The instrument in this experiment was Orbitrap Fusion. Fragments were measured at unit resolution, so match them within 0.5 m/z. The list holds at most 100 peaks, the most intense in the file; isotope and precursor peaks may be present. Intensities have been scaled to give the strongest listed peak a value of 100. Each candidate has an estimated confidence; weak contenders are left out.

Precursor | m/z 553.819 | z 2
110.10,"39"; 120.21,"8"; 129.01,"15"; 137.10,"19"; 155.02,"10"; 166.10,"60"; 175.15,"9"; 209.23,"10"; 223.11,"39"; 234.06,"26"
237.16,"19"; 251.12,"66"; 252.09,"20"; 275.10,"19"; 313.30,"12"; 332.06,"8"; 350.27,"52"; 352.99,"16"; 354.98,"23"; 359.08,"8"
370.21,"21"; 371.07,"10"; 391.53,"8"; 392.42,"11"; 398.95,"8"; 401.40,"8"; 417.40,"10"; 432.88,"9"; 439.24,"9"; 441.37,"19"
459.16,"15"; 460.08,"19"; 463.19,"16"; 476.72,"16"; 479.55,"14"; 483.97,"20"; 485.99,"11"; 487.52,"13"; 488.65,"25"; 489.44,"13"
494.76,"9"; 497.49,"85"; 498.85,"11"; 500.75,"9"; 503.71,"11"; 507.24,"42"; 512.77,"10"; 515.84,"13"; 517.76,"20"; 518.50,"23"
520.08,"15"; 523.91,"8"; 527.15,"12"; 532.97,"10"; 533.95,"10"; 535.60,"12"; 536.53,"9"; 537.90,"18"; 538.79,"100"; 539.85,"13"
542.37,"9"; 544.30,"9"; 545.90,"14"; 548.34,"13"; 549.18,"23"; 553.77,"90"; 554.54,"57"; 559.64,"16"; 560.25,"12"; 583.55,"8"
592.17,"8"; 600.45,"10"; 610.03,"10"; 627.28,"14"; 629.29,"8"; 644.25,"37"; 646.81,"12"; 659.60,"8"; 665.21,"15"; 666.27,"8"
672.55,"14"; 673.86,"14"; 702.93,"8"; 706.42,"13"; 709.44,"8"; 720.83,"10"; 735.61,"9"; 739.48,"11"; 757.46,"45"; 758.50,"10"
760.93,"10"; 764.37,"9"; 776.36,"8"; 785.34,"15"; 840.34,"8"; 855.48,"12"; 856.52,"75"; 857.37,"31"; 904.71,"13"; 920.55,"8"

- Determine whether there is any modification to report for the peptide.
  Yes, the peptide is modified: a heavy SILAC label on K10.

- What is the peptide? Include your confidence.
  IHVLHHGTGK(+8)
Confidence: high

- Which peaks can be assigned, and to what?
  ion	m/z
immonium H	110.10
y_1-H2O	137.10
a_2	223.11
b_2	251.12
y_3	313.30
b_3	350.27
y_4	370.21
y_9²⁺	497.49
y_5	507.24
b_5	600.45
y_6-NH3	627.28
y_6	644.25
y_7	757.46
y_7 M+1	758.50
b_7-H2O	776.36
y_8	856.52
y_8 M+1	857.37

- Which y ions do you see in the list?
  y3, y4, y5, y6, y7, y8 and y9.

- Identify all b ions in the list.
  b2, b3 and b5.

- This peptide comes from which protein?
  Ubiquitin carboxyl-terminal hydrolase 39 (USP39, Q53GS9), residues 516 to 525.

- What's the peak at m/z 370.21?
  mz=370.21; ion=y_4; description=the last 4 residues (GTGK), charge 1+